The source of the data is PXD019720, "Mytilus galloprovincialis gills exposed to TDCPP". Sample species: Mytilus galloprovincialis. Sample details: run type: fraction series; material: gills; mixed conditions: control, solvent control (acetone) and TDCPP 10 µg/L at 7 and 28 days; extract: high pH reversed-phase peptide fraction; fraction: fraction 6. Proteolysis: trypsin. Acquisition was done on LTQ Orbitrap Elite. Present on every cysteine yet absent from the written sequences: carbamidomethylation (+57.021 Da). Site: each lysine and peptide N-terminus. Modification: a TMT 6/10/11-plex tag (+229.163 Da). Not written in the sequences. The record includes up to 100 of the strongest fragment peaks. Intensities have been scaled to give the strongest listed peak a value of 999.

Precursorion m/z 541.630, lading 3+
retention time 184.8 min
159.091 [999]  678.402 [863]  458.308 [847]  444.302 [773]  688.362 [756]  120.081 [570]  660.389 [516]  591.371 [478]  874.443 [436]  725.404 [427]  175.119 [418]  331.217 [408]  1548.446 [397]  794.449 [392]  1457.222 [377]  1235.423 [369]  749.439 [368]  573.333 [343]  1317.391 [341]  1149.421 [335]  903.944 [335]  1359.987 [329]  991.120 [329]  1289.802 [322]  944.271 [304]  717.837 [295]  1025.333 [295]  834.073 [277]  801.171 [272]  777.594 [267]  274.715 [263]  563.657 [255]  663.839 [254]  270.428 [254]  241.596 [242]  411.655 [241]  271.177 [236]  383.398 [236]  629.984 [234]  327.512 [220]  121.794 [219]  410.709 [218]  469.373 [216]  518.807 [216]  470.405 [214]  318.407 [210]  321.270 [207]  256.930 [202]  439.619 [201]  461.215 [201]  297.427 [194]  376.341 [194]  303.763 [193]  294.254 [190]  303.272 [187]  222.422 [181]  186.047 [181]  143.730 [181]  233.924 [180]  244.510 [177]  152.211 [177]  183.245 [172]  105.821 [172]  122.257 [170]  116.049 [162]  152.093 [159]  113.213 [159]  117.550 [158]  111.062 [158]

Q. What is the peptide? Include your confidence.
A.
- TIFSAWDDGIIR 0.99

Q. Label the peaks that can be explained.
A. imm. F (120.081) | imm. W (159.091) | y1 (175.119) | y2-NH3 (271.177) | b1 (331.217) | b2 (444.302) | y4 (458.308) | y5 (573.333) | b3 (591.371) | b4-H2O (660.389) | b4 (678.402) | y6 (688.362) | b5 (749.439) | y7 (874.443)

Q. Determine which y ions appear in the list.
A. y1, y4, y5, y6 and y7.

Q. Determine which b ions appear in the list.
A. b1, b2, b3, b4 and b5.

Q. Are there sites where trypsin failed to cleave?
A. None.